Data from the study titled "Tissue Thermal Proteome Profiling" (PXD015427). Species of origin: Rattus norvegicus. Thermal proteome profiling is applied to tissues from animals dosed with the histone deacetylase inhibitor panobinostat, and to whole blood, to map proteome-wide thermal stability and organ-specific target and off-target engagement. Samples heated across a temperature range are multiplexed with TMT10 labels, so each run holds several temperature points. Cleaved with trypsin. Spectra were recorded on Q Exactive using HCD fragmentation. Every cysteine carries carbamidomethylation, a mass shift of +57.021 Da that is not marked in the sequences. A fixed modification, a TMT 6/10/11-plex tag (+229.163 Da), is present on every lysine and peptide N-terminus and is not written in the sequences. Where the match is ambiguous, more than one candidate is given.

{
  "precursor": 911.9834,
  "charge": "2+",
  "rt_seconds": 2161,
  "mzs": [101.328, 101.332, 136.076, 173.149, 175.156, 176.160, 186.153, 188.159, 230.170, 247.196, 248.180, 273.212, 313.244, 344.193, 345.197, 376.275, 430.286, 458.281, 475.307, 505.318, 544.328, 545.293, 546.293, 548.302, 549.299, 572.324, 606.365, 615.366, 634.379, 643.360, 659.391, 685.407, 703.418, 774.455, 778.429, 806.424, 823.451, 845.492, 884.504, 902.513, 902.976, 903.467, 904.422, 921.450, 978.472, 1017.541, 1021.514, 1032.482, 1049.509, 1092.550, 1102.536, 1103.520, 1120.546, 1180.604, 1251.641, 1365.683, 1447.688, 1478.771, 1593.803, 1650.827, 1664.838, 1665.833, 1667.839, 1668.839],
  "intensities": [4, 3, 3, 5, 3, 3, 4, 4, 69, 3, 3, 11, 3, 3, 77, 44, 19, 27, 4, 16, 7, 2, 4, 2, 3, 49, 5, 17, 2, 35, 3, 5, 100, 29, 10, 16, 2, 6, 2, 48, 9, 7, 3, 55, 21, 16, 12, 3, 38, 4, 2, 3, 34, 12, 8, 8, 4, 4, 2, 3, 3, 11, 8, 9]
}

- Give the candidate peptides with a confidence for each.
  DINAYN[Deamidated]GAAPTEK
Est. probability: 99%

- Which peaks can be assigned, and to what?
  immonium Y (136.076), tag ion (230.170), b1 (345.197), y1 (376.275), a2 (430.286), b2 (458.281), y2 (505.318), a3 (544.328), b3 (572.324), y3 (606.365), a4 (615.366), b4 (643.360), y4-H2O (685.407), y4 (703.418), y5 (774.455), a5 (778.429), b5 (806.424), y6 (845.492), y7-H2O (884.504), y7 (902.513), precursor-H2O^2+ (902.976), precursor-NH3^2+ (903.467), b6-NH3 (904.422), b6 (921.450), b7 (978.472), y8 (1017.541), a8 (1021.514), b8-NH3 (1032.482), b8 (1049.509), a9 (1092.550), b9-H2O (1102.536), b9-NH3 (1103.520), b9 (1120.546), y9 (1180.604), y10 (1251.641), y11 (1365.683), b12 (1447.688), y12 (1478.771)